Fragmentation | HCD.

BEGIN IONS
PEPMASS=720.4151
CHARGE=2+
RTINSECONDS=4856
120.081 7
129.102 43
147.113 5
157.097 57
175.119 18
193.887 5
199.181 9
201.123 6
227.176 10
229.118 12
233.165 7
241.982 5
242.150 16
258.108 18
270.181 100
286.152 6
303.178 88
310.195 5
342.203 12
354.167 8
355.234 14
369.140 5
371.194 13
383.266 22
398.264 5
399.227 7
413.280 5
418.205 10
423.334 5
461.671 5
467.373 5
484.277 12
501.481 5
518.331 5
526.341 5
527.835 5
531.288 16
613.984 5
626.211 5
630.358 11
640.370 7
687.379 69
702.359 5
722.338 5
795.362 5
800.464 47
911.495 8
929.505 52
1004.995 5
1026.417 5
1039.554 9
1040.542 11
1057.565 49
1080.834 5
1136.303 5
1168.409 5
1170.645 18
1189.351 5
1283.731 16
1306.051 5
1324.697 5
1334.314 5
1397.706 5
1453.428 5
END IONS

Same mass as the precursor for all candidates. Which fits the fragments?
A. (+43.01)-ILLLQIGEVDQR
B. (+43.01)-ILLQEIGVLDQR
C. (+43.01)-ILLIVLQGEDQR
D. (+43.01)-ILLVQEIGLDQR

Choice B ((+43.01)-ILLQEIGVLDQR). Matching the b and y ions to the spectrum gives 9 for A, 15 for B, 9 for C and 10 for D.

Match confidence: firm
Assignments: 175.119 = y1, 303.178 = y2, 418.205 = y3, 531.288 = y4, 630.358 = y5, 687.379 = y6, 800.464 = y7, 929.505 = y8, 1057.565 = y9, 1170.645 = y10, 1283.731 = y11, 157.097 = b1, 270.181 = b2, 383.266 = b3, 640.370 = b5, 286.152 = y2-NH3, 911.495 = y8-H2O, 1039.554 = y9-H2O, 1040.542 = y9-NH3, 129.102 = a1, 199.181 = int(LL-CO), 201.123 = int(LD-CO), 227.176 = int(LL), 229.118 = int(LD), 242.150 = int(LQ), 258.108 = int(QE), 355.234 = int(LLQ), 371.194 = int(LQE), 399.227 = int(EIGV), 484.277 = int(LLQE)